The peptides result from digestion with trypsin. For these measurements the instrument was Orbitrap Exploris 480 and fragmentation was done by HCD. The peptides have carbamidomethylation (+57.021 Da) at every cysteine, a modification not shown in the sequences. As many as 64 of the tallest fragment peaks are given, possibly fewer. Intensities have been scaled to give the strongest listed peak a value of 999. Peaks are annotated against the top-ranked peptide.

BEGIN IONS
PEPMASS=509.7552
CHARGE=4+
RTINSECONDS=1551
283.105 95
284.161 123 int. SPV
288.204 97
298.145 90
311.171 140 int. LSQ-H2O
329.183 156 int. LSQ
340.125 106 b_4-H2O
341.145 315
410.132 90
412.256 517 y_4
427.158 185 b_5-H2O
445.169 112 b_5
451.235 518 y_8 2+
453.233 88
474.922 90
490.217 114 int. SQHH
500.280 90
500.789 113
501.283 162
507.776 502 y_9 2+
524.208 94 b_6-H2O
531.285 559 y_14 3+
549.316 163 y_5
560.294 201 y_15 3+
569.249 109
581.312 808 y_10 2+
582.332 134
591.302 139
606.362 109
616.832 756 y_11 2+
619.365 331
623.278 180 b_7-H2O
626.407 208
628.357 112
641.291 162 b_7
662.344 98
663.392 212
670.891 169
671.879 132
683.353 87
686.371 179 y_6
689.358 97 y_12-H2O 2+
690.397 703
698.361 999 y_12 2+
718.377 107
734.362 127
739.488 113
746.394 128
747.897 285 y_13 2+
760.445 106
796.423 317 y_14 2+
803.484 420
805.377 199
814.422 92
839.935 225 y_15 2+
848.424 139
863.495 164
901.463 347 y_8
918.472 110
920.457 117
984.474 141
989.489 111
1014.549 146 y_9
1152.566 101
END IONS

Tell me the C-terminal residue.
K = lysine.

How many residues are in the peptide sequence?
Number of residues: 19.

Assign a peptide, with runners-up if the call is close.
GDGQSPVYAFLSQHHPAPK, confident

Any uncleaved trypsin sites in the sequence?
The peptide contains none.

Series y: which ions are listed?
y4, y5, y6, y8, y9, y10, y11, y12, y13, y14 and y15.